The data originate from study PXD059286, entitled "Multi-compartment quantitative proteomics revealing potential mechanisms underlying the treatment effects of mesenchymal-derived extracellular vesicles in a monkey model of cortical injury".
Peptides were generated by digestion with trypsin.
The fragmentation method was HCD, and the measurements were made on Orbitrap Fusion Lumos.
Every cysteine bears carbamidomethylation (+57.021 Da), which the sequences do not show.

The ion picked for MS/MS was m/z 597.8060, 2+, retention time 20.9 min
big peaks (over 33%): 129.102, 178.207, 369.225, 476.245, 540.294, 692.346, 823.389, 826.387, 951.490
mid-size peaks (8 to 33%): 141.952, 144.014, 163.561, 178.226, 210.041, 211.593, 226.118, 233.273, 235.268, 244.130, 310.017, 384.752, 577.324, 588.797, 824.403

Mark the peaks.
y3 +PPR at 369.225 | y5 +AH at 577.324 | y6 +D at 692.346 | y7 +M at 823.389 | y8 +K at 951.490 | y8++ at 476.245 | y9++ +K at 540.294 | b2 +DK at 244.130 | b7 at 826.387 | b2-H2O at 226.118 | prec-H2O++ at 588.797

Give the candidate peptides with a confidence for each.
DKKMDAHPPR
Reliability: confident

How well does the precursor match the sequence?
Computed m/z 597.8060, giving -0.1 ppm error.

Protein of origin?
Gelsolin (GSN, Q3SX14, Bos taurus), residues 608 to 617; number of other genes with the same peptide: 2.